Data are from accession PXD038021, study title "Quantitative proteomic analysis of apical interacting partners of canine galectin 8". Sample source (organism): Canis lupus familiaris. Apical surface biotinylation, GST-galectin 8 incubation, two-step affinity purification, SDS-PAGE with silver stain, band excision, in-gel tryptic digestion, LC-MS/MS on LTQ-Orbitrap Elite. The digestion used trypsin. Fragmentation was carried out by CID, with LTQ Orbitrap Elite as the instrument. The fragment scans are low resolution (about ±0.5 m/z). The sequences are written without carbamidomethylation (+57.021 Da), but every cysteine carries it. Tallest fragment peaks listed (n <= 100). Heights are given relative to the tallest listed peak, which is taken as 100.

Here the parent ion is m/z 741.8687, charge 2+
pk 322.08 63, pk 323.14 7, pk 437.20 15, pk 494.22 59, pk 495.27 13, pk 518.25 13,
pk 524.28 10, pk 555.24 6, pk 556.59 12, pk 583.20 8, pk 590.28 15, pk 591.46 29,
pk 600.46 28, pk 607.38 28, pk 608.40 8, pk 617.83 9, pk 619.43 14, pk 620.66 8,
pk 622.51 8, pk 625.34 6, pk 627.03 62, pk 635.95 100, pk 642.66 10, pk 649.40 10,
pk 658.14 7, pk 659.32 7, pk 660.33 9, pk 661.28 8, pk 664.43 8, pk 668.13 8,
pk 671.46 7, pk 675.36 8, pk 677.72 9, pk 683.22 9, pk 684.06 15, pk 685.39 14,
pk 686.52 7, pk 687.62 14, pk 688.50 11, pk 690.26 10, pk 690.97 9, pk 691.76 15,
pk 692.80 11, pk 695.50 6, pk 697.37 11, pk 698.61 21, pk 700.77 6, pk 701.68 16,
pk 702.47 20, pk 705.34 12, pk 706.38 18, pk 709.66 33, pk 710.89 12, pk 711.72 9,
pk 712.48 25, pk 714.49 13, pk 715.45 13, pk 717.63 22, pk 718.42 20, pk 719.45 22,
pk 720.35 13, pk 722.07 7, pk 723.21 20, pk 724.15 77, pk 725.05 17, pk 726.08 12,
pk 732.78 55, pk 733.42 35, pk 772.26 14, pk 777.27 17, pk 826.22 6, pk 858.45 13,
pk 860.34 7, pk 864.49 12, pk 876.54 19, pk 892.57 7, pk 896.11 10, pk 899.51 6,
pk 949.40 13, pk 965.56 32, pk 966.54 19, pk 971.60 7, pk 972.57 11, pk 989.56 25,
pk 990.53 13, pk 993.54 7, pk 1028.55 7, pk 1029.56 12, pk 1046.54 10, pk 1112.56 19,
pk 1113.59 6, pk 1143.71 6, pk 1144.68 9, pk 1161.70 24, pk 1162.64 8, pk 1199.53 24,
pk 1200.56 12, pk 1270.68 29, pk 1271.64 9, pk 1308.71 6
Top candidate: LVASM[Oxidation]TEQLGDFR 99%
Formula: C63H103N17O22S
Error: +3.0 ppm
Share of listed intensity explained: 48%
Source protein: Laminin subunit beta-3 (LAMB3, A0A8C0SZC7)
Species: Canis lupus
Residues whose order the peaks leave open: E7-Q8
Ion assignments: y2 = 322.08 | y3 = 437.20 | y4 = 494.22 | y4 iso1 = 495.27 | b5 = 518.25 | y10(2+) = 600.46 | y5 = 607.38 | y5 iso1 = 608.40 | b6 = 619.43 | y11-18(2+) = 627.03 | y11(2+) = 635.95 | y12(2+) = 685.39 | precursor-18(2+) = 732.78 | b8-18 = 858.45 | y7 = 864.49 | b8 = 876.54 | y8 = 965.56 | y8 iso1 = 966.54 | b9-18 = 971.60 | b9-17 = 972.57 | b9 = 989.56 | b9 iso1 = 990.53 | b10-18 = 1028.55 | b10-17 = 1029.56 | b10 = 1046.54 | y9 = 1112.56 | y9 iso1 = 1113.59 | b11-18 = 1143.71 | b11 = 1161.70 | b11 iso1 = 1162.64 | y10 = 1199.53 | y10 iso1 = 1200.56 | y11 = 1270.68 | y11 iso1 = 1271.64 | b12 = 1308.71